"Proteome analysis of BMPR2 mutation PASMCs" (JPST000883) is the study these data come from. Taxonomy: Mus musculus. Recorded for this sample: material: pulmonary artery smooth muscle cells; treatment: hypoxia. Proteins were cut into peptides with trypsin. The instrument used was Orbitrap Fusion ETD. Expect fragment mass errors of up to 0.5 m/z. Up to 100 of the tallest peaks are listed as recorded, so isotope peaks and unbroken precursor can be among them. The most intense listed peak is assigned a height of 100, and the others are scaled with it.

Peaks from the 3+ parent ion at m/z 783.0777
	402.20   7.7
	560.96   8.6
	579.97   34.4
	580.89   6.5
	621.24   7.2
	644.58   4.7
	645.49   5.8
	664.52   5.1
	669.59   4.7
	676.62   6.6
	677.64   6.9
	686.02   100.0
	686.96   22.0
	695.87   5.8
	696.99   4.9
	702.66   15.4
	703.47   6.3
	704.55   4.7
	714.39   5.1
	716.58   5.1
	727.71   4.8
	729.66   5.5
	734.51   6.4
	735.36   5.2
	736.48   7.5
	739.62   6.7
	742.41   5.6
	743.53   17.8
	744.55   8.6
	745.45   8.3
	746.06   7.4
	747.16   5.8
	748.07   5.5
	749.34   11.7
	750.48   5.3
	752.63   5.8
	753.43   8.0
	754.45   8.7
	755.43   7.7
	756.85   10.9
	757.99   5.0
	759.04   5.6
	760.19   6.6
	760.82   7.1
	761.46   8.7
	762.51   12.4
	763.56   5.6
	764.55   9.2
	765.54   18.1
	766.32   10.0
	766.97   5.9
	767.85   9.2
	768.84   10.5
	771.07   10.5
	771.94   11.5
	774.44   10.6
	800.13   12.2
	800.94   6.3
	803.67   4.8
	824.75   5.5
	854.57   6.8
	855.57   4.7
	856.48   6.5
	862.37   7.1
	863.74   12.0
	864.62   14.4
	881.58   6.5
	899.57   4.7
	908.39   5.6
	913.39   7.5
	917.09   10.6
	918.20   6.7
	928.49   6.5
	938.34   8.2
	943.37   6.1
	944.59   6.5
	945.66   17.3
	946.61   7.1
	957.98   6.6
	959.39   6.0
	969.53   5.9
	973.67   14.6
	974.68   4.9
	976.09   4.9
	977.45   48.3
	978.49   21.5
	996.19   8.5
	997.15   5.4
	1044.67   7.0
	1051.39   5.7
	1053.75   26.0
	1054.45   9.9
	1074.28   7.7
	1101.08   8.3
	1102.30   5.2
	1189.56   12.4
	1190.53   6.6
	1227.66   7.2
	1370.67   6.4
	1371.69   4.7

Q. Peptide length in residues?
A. Length: 21 residues.

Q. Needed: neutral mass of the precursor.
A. With 1.00728 as the proton mass, (m/z − 1.00728) × 3 = 2346.211 Da.

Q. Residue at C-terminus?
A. Lysine [K].

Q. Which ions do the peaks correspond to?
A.
m/z 402.20: y4
m/z 579.97: y11++
m/z 621.24: b5
m/z 686.02: y13++
m/z 702.66: b12++ or y19+++
m/z 743.53: y14++
m/z 749.34: b6
m/z 750.48: b6 isotope
m/z 800.13: y15++
m/z 862.37: b7
m/z 863.74: y16++
m/z 917.09: b16++
m/z 944.59: y9
m/z 945.66: y17++
m/z 973.67: b17++
m/z 977.45: b8
m/z 978.49: b8 isotope
m/z 996.19: y18++
m/z 1053.75: y19++
m/z 1101.08: b20++
m/z 1189.56: b10
m/z 1190.53: b10 isotope
m/z 1370.67: y13
m/z 1371.69: y13 isotope

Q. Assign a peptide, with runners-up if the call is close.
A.
- LQDTYKLDPDTISRGELPGTK (0.99)